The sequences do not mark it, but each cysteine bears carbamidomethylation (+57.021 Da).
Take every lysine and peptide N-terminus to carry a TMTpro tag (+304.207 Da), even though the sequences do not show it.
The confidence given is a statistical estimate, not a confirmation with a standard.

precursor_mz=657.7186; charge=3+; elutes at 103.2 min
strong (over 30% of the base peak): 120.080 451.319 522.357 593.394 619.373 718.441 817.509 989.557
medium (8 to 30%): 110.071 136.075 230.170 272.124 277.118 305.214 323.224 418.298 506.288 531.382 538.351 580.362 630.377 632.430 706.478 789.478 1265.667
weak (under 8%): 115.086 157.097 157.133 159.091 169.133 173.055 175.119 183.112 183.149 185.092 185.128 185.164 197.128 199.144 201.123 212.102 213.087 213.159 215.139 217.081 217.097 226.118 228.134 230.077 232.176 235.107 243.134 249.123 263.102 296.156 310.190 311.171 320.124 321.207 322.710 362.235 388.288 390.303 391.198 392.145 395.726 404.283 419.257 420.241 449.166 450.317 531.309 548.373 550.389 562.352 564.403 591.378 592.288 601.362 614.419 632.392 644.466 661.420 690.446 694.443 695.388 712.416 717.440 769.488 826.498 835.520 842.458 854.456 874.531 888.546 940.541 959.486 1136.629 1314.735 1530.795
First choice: GGSLVVGDFEIAAK (almost certain)
Modifications: only the fixed ones
Molecular formula: C77[13C]14H149N17[15N]4O26
Theoretical neutral mass: 1970.1334 Da
Mass error: +0.3 ppm
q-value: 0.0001
Protein: Ectonucleoside triphosphate diphosphohydrolase 6 (Entpd6, Q3U0P5)
Protein positions: 371-384
Taxon: Mus musculus
Neutral mass: 1970.134 Da
Explained peaks: 718.441 b5 | 451.319 y1 | 619.373 b4 | 120.080 immonium F | 522.357 y2 | 593.394 y3 | 989.557 b8 | 817.509 b6 | 277.118 internal FE | 506.288 b3 | 272.124 internal VGD | 305.214 whole tag | 706.478 y4 | 1265.667 b10 | 235.107 internal DF-CO | 874.531 b7 | 591.378 a4 | 690.446 a5 | 263.102 internal DF | 601.362 b4-H2O | 215.139 internal EI-CO | 213.159 internal LV | 835.520 y5 | 249.123 internal FE-CO | 320.124 internal GDF | 185.164 internal LV-CO | 449.166 internal GDFE | 201.123 internal SL | 185.128 internal IA | 157.097 internal VG | 1136.629 b9 | 183.112 internal SL-H2O | 362.235 b1 | 419.257 b2 | 243.134 internal EI | 173.055 internal GD | 199.144 internal VV | 157.133 internal IA-CO | 392.145 internal DFE

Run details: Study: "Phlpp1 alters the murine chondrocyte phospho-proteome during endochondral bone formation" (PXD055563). The sample was taken from Mus musculus. Sample conditions: material: chondrocytes; extract: total protein (unenriched); fraction: 07. Digestion of the proteins employed trypsin. MS instrument: Orbitrap Fusion Lumos.